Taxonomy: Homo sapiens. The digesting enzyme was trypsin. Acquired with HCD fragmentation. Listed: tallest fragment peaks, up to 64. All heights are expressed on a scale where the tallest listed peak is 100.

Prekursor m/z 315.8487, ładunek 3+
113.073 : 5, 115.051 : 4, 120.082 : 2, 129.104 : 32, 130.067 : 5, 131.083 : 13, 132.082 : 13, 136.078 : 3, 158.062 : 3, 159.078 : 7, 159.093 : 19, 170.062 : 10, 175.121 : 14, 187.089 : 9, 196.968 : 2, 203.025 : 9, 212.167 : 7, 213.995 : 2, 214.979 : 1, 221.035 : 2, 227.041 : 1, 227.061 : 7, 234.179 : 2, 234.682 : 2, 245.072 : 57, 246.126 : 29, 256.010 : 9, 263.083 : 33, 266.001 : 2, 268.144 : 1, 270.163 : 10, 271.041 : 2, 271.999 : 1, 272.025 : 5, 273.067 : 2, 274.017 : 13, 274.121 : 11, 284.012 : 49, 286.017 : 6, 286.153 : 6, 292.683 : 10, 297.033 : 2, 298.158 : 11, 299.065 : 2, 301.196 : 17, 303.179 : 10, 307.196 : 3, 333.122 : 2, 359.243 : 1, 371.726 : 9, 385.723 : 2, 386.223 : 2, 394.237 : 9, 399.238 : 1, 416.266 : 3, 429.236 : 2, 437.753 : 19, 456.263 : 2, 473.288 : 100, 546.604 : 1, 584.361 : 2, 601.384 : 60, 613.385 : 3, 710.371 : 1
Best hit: ASWKGLQR (confidence 99%)
Modifications: none | Molecular formula: C42H68N14O11 | Calculated monoisotopic mass: 944.5192 Da | Precursor error: +5.4 ppm | Matched intensity: 49% | Bonds covered: 7 of 7 | Measured neutral mass: 944.524 Da | Stretches of unproven order: none
Peaks accounted for:
113.073 : 5 <unassigned>, 115.051 : 4 <unassigned>, 120.082 : 2 <unassigned>, 129.104 : 32 <unassigned>, 130.067 : 5 <unassigned>, 131.083 : 13 <a2>, 132.082 : 13 <unassigned>, 136.078 : 3 <unassigned>, 158.062 : 3 <unassigned>, 159.078 : 7 <b2>, 159.093 : 19 <imm(W)>, 170.062 : 10 <unassigned>, 175.121 : 14 <y1>, 187.089 : 9 <unassigned>, 196.968 : 2 <unassigned>, 203.025 : 9 <unassigned>, 212.167 : 7 <unassigned>, 213.995 : 2 <unassigned>, 214.979 : 1 <unassigned>, 221.035 : 2 <unassigned>, 227.041 : 1 <unassigned>, 227.061 : 7 <unassigned>, 234.179 : 2 <unassigned>, 234.682 : 2 <unassigned>, 245.072 : 57 <unassigned>, 246.126 : 29 <internal-SW-CO>, 256.010 : 9 <unassigned>, 263.083 : 33 <unassigned>, 266.001 : 2 <unassigned>, 268.144 : 1 <unassigned>, 270.163 : 10 <unassigned>, 271.041 : 2 <unassigned>, 271.999 : 1 <unassigned>, 272.025 : 5 <unassigned>, 273.067 : 2 <unassigned>, 274.017 : 13 <unassigned>, 274.121 : 11 <internal-SW>, 284.012 : 49 <unassigned>, 286.017 : 6 <unassigned>, 286.153 : 6 <y2-NH3>, 292.683 : 10 <y5-NH3²⁺>, 297.033 : 2 <unassigned>, 298.158 : 11 <unassigned>, 299.065 : 2 <unassigned>, 301.196 : 17 <y5²⁺>, 303.179 : 10 <y2>, 307.196 : 3 <unassigned>, 333.122 : 2 <unassigned>, 359.243 : 1 <unassigned>, 371.726 : 9 <unassigned>, 385.723 : 2 <y6-NH3²⁺>, 386.223 : 2 <unassigned>, 394.237 : 9 <y6²⁺>, 399.238 : 1 <y3-NH3>, 416.266 : 3 <y3>, 429.236 : 2 <y7-NH3²⁺>, 437.753 : 19 <y7²⁺>, 456.263 : 2 <y4-NH3>, 473.288 : 100 <y4>, 546.604 : 1 <unassigned>, 584.361 : 2 <y5-NH3>, 601.384 : 60 <y5>, 613.385 : 3 <unassigned>, 710.371 : 1 <unassigned>